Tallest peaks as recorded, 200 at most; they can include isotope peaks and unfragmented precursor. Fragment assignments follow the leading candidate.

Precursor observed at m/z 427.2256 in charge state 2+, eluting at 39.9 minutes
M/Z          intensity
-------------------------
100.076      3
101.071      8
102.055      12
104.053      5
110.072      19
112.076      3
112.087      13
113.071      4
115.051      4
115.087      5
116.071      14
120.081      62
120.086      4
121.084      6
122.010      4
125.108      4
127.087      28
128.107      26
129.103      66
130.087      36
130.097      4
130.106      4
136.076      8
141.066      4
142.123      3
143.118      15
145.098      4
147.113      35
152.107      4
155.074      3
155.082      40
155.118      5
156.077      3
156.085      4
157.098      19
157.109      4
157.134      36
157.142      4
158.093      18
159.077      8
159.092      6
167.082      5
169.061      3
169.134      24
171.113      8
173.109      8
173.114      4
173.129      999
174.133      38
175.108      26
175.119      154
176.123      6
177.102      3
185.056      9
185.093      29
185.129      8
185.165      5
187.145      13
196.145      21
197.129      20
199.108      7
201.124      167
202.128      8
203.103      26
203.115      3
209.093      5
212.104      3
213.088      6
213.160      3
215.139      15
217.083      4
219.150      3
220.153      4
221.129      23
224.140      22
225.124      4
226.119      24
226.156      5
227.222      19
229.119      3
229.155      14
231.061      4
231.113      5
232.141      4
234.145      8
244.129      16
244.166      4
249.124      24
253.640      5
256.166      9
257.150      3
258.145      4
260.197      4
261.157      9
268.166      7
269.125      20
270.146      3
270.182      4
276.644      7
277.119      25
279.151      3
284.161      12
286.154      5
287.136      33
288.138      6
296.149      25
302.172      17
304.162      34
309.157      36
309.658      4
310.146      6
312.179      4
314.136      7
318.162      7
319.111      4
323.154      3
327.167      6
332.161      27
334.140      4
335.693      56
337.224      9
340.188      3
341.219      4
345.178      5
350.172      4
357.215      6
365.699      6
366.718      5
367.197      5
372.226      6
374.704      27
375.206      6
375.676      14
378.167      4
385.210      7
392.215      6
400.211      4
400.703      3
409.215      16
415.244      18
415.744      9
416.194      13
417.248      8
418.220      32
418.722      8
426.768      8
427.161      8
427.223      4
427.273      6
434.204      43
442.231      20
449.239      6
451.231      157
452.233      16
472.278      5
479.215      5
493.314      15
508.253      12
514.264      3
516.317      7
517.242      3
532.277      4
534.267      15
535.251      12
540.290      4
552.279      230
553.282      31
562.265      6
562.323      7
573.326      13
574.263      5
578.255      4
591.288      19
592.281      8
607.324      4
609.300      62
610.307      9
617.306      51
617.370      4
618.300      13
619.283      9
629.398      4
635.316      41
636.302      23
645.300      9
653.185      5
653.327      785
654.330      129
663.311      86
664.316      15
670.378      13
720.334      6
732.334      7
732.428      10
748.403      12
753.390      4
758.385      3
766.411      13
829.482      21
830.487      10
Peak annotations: 175.119: y1+ | 304.162: y2+ | 451.231: y3+ | 552.279: y4+ | 276.644: y4++ | 653.327: y5+ | 327.167: y5++ | 766.411: y6+ | 201.124: b2+ | 302.172: b3+ | 157.109: y1-H2O+ | 158.093: y1-NH3+ | 286.154: y2-H2O+ | 287.136: y2-NH3+ | 434.204: y3-NH3+ | 534.267: y4-H2O+ | 535.251: y4-NH3+ | 635.316: y5-H2O+ | 636.302: y5-NH3+ | 318.162: y5-H2O++ | 748.403: y6-H2O+ | 374.704: y6-H2O++ | 284.161: b3-H2O+ | 385.210: b4-H2O+ | 532.277: b5-H2O+ | 173.129: a2+ | 418.220: prec-H2O++ | 427.223: prec++ | 175.108: int(TT-CO) | 185.093: int(TT-H2O) | 187.145: int(LT-CO) | 197.129: int(LT-H2O) | 203.103: int(TT) | 215.139: int(LT) | 221.129: int(TF-CO) | 231.113: int(TF-H2O) | 249.124: int(TF) | 277.119: int(FE) | 332.161: int(TTF-H2O) | 350.172: int(TTF) | 378.167: int(TFE) | 479.215: int(TTFE) | 102.055: imm(E) | 112.087: imm(R-NH3) | 120.081: imm(F) | 121.084: imm(F) isotope | 174.133: a2+ isotope | 176.123: y1+ isotope | 202.128: b2+ isotope | 288.138: y2-NH3+ isotope | 375.206: y6-H2O++ isotope | 418.722: prec-H2O++ isotope | 452.233: y3+ isotope | 553.282: y4+ isotope | 654.330: y5+ isotope
Interpretation: SLTTFER
Posterior probability: 0.99
Modified residues: none
Chemical formula: C37H60N10O13
Theoretical neutral mass: 852.4341 Da
Precursor error: +2.9 ppm
Cleavages seen: 6 of 6
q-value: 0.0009
From protein: Trifunctional enzyme subunit alpha, mitochondrial (hadhaa, A7YT47)
Position in protein: 414-420
Taxon: Danio rerio
Stretches of unproven order: none

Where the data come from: The sample was sourced from Danio rerio. Proteins were proteolysed with trypsin. Fragmentation was carried out by HCD.